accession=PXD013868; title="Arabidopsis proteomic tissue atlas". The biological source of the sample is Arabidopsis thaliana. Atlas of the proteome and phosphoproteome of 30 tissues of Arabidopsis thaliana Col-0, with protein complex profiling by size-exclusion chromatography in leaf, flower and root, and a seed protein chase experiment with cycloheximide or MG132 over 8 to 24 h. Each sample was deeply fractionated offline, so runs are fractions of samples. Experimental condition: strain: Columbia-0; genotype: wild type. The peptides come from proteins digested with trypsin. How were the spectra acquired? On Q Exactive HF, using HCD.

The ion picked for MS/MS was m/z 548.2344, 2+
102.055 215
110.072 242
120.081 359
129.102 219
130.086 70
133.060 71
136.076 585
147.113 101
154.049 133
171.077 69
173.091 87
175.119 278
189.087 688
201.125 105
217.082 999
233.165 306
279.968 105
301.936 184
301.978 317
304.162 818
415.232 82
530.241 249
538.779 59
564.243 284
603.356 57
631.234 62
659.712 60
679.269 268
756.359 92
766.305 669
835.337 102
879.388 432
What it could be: {"SELSDMEER": 0.99}
Molecular formula: C42H70N12O20S
Precursor mass error: -0.7 ppm
Bond coverage: 6 of 8
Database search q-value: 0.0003
Explained peaks: b2 at 217.082, y2 at 304.162, a2 at 189.087, y6 at 766.305, y7 at 879.388, y4 at 564.243, y1 at 175.119, y5 at 679.269, E immonium at 102.055, int LS at 201.125